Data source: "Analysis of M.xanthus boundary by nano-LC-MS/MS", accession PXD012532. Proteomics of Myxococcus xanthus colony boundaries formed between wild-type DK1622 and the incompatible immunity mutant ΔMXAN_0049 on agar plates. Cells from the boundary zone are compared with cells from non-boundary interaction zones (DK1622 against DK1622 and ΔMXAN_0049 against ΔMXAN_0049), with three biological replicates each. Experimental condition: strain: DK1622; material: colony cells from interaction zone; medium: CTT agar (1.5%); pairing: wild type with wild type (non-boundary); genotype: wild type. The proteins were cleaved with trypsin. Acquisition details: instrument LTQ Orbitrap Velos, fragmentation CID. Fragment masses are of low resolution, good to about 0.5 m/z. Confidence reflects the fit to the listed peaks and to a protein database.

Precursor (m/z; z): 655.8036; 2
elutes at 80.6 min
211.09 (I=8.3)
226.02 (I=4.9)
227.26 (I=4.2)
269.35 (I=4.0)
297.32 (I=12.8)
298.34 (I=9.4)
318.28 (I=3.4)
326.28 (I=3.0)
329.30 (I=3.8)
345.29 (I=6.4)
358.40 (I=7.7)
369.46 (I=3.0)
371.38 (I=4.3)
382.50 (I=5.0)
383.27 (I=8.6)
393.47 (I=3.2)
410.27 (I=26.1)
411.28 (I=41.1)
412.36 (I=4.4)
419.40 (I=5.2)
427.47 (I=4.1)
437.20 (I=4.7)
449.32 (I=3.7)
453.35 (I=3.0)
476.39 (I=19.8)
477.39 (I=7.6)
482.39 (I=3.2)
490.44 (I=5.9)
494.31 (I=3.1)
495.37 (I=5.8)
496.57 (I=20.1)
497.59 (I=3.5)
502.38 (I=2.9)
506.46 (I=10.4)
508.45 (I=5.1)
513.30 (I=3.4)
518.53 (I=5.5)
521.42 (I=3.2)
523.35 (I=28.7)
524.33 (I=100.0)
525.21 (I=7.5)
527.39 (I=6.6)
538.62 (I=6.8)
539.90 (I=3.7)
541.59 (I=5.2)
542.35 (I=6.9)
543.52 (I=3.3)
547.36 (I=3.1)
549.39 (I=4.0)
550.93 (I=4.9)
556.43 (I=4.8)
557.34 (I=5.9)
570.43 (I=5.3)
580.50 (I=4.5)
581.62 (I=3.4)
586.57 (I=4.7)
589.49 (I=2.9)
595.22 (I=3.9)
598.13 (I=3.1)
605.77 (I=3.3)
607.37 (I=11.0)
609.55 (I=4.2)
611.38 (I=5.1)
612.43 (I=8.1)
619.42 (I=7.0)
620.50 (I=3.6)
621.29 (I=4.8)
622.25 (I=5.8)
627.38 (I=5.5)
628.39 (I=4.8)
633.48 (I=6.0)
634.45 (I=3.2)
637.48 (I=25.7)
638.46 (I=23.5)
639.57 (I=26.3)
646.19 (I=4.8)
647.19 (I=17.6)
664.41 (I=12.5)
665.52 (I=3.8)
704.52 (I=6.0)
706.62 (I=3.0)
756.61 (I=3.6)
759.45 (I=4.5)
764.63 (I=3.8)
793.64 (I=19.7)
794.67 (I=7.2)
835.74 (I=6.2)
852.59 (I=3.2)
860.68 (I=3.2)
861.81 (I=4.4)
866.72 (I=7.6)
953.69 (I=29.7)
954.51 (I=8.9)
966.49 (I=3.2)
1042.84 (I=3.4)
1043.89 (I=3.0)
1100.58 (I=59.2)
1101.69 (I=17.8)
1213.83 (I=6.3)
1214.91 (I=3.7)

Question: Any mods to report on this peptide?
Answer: Yes. Modification entry: carbamidomethylation on C4.

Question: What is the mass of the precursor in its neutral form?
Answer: The calculation (m/z − 1.00728) × 2 returns 1309.593 Da.

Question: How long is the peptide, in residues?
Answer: Number of residues: 11.

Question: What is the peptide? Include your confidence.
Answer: PLFC(+57.02)EGMGPFR [99%]

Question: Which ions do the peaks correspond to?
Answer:
211.09,b_2
358.40,b_3
419.40,y_3
476.39,y_4
490.44,a_4
607.37,y_5
664.41,y_6
665.52,y_6 isotope
704.52,b_6
793.64,y_7
794.67,y_7 isotope
953.69,y_8
954.51,y_8 isotope
1100.58,y_9
1101.69,y_9 isotope

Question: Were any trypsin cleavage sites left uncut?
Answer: Zero missed sites.